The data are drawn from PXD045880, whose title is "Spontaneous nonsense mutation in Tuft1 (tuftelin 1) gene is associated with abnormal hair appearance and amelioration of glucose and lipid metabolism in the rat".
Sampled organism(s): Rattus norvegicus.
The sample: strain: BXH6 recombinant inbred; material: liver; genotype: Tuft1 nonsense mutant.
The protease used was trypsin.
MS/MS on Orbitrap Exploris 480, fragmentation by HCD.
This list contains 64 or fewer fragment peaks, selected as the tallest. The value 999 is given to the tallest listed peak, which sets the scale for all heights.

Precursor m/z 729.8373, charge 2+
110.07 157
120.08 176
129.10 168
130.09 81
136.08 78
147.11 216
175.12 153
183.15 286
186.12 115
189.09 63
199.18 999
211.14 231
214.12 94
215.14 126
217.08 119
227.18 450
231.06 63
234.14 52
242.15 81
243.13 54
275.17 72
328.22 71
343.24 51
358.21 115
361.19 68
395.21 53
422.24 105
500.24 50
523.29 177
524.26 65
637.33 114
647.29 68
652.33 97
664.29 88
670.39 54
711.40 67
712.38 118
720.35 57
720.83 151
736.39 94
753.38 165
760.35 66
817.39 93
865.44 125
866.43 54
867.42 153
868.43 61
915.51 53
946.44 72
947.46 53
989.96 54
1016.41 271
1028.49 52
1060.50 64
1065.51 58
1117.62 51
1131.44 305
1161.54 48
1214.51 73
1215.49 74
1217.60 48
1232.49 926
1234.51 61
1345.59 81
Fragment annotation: 147.11 y1 +K, 275.17 y2 +Q, 422.24 y3 +F, 523.29 y4 +T, 652.33 y5 +E, 753.38 y6 +T, 867.42 y7 +N, 1016.41 y8 +C[Methylthio], 1131.44 y9 +D, 1232.49 y10 +T, 1345.59 y11 +L, 227.18 b2 +LL, 328.22 b3 +T, 129.10 y1-H2O, 130.09 y1-NH3, 664.29 y11-H2O 2+, 199.18 a2, 720.83 prec-H2O 2+, 189.09 TD-CO internal, 215.14 LT internal, 217.08 TD internal, 120.08 Imm-F
Best match: LLTDC[Methylthio]NTETFQK
Probability correct: 99%
Calculated monoisotopic mass: 1457.6531 Da | Precursor mass error: +4.8 ppm